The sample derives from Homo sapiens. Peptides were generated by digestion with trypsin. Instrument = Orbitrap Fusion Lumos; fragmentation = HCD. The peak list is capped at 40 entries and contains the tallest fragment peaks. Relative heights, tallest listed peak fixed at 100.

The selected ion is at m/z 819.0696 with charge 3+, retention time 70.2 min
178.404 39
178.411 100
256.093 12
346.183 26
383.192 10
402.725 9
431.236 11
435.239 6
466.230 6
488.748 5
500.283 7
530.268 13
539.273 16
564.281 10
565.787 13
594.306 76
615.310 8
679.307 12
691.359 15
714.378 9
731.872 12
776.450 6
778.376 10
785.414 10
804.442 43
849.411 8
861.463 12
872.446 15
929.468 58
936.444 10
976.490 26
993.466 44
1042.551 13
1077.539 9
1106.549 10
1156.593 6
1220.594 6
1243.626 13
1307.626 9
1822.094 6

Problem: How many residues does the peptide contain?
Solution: A total of 21 residues.

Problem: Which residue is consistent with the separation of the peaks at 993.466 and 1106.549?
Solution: The peaks are 113.083 apart, matching leucine or isoleucine (L/I) with residue mass 113.084.

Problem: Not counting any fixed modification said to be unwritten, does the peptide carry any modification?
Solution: Yes. To be listed: a TMTpro tag on the N-terminus and oxidation on M20.

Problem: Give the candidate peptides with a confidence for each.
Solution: [TMTpro]-SSDPLGDTASNLGSAVDELM[Oxidation]R
Match confidence: 99%
Could also be: none

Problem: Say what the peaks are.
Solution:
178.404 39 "?"
178.411 100 "?"
256.093 12 "?"
346.183 26 "?"
383.192 10 "internal DPLG"
402.725 9 "?"
431.236 11 "?"
435.239 6 "y3"
466.230 6 "?"
488.748 5 "?"
500.283 7 "y4-CH4SO"
530.268 13 "?"
539.273 16 "?"
564.281 10 "y4"
565.787 13 "?"
594.306 76 "b3"
615.310 8 "y5-CH4SO"
679.307 12 "y5"
691.359 15 "b4"
714.378 9 "y6-CH4SO"
731.872 12 "?"
776.450 6 "a5"
778.376 10 "y6"
785.414 10 "y7-CH4SO"
804.442 43 "b5"
849.411 8 "y7"
861.463 12 "b6"
872.446 15 "y8-CH4SO"
929.468 58 "y9-CH4SO"
936.444 10 "y8"
976.490 26 "b7"
993.466 44 "y9"
1042.551 13 "y10-CH4SO"
1077.539 9 "b8"
1106.549 10 "y10"
1156.593 6 "y11-CH4SO"
1220.594 6 "y11"
1243.626 13 "y12-CH4SO"
1307.626 9 "y12"
1822.094 6 "?"